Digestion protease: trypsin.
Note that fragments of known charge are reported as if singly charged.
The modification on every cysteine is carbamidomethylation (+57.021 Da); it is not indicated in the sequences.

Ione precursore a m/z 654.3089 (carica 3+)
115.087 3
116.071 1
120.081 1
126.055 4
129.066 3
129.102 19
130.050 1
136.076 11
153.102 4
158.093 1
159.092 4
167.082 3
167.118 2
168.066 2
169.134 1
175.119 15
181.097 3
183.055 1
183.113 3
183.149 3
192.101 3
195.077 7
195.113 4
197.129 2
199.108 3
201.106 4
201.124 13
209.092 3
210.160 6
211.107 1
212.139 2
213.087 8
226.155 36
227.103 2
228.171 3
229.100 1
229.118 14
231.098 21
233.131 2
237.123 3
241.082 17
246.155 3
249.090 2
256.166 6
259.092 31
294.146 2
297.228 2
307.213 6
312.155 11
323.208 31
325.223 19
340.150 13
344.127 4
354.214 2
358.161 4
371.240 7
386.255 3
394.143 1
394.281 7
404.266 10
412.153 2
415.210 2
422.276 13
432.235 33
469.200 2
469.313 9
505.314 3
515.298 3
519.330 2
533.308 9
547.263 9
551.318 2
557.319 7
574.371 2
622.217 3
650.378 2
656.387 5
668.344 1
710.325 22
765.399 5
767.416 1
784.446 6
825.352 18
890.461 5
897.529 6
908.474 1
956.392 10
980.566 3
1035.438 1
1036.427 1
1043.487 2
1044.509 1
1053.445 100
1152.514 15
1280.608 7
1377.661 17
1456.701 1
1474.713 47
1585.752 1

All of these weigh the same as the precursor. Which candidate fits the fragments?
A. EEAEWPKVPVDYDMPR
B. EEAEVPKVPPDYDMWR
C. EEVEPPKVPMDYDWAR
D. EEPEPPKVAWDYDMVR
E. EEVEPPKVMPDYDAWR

Candidate C: EEVEPPKVPMDYDWAR.

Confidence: confident, 99%
Peak assignments:
  136.076 Y immonium
  158.093 y_1-NH3
  159.092 W immonium
  167.118 int(PP-CO)
  169.134 int(VP-CO)
  175.119 y_1
  195.113 int(PP)
  197.129 int(VP)
  199.108 int(EP-CO)
  201.106 int(PM-CO)
  201.124 int(EV-CO)
  209.092 int(EP-H2O)
  211.107 int(EV-H2O)
  226.155 int(PK)
  227.103 int(EP)
  228.171 int(KV)
  229.100 int(PM)
  229.118 int(EV)
  231.098 a_2
  241.082 b_2-H2O
  246.155 y_2
  259.092 b_2
  323.208 int(PPK)
  325.223 int(PKV)
  340.150 b_3-H2O
  344.127 int(PMD)
  358.161 b_3
  415.210 y_3-NH3
  422.276 int(PPKV)
  432.235 y_3
  519.330 int(PPKVP)
  547.263 y_4
  622.217 int(PMDYD)
  668.344 int(PKVPMD)
  710.325 y_5
  825.352 y_6
  890.461 b_8-H2O
  908.474 b_8
  956.392 y_7
  1035.438 y_8-H2O
  1036.427 y_8-NH3
  1053.445 y_8
  1152.514 y_9
  1280.608 y_10
  1377.661 y_11
  1456.701 y_12-H2O
  1474.713 y_12
  1585.752 y_13-H2O